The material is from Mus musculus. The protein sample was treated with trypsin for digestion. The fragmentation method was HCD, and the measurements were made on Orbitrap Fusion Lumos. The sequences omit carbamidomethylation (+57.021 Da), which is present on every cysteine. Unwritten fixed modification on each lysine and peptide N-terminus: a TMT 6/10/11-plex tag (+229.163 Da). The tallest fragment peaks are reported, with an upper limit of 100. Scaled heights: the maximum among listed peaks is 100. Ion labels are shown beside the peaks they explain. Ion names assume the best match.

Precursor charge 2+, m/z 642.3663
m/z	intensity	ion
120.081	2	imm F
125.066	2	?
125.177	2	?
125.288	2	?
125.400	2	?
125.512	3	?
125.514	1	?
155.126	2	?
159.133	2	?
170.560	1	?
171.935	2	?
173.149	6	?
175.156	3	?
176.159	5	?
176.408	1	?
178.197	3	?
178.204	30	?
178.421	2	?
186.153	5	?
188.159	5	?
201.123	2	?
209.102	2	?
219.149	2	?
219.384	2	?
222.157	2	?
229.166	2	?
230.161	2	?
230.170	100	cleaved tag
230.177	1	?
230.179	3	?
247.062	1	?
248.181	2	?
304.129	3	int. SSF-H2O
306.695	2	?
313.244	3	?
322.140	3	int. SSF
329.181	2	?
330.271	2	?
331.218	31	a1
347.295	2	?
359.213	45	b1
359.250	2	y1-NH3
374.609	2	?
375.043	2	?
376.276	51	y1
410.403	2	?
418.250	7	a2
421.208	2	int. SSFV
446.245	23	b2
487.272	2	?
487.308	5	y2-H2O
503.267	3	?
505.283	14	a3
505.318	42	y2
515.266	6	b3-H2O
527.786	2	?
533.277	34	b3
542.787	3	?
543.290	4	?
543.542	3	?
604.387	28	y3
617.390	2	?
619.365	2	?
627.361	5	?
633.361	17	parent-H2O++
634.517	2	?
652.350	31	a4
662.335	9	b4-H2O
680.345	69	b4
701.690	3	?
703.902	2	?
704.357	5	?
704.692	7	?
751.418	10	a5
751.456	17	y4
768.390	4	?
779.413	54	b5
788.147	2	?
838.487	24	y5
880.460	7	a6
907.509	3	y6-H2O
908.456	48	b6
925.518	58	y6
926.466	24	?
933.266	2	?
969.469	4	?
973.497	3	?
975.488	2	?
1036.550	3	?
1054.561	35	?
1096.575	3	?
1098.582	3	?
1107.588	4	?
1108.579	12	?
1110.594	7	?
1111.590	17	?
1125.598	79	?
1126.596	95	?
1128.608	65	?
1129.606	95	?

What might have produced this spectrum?
ESSFVEK
Chance of being right: 99%

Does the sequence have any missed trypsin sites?
No, none.

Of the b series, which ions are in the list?
b1, b2, b3, b4, b5 and b6.

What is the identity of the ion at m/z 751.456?
Peak at m/z 751.456, assigned y4: the last 4 residues (FVEK), charge 1+.

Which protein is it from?
NADPH--cytochrome P450 reductase (Por, P37040), residues 66 to 72.